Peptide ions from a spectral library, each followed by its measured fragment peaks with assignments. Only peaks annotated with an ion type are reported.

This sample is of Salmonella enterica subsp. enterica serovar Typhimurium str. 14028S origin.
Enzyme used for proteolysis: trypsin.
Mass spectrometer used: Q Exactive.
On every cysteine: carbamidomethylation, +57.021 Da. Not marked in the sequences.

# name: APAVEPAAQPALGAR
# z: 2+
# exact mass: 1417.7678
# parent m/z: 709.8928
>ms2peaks
(169.097 107)(b2)  (240.135 140)(b3)  (311.208 103)(a4)
(339.203 77)(b4)  (468.250 155)(b5)  (584.352 105)(y6)
(674.361 85)(y14²⁺)  (783.437 91)(y8)  (951.536 999)(y10)
(1080.571 246)(y11)
Probability correct: 99%

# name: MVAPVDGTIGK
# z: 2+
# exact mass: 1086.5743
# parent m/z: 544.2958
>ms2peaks
(86.097 25)(immonium L/I)  (104.053 75)(immonium M)  (129.103 28)(y1-H2O)
(141.103 36)(internal AP-CO)  (147.113 18)(y1)  (169.098 35)(internal AP)
(169.134 43)(internal PV-CO)  (197.129 24)(internal PV)  (203.122 481)(a2)
(204.136 23)(y2)  (231.117 332)(b2)  (268.166 11)(internal VAP)
(302.153 68)(b3)  (312.157 17)(internal PVD)  (317.217 19)(y3)
(369.177 11)(internal PVDG)  (457.278 12)(y5-H2O)  (470.221 17)(internal PVDGT)
(475.288 91)(y5)  (583.310 22)(internal PVDGTI)  (590.315 142)(y6)
(689.385 102)(y7)  (768.423 28)(y8-H2O)  (786.435 999)(y8)
(857.474 536)(y9)  (956.538 31)(y10)
Probability correct: 99%

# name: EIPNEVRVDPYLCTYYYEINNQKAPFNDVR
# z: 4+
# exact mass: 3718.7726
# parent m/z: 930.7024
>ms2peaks
(261.123 17)(internal PY)  (274.187 157)(y2)  (341.145 18)(internal PNE)
(425.151 15)(internal CTY)  (747.378 228)(y6)  (818.414 122)(y7)
(946.513 54)(y8)  (1034.529 70)(b9-H2O)  (1052.536 40)(b9)
(1074.559 23)(y9)  (1188.622 34)(y10)  (1294.626 38)(b11-H2O)
(1302.666 60)(y11)  (1312.643 45)(b11)  (1334.611 28)(y21²⁺)
(1415.750 19)(y12)  (1544.792 85)(y13)  (1707.845 257)(y14)
(1870.906 379)(y15)  (2033.970 295)(y16)  (2135.022 199)(y17)
(2278.050 33)(y18-NH3)  (2295.042 321)(y18)  (2408.122 89)(y19)
(2668.250 96)(y21)  (3380.613 70)(y27)  (3460.616 101)(y28-NH3)
(3477.648 999)(y28)
Probability correct: 99%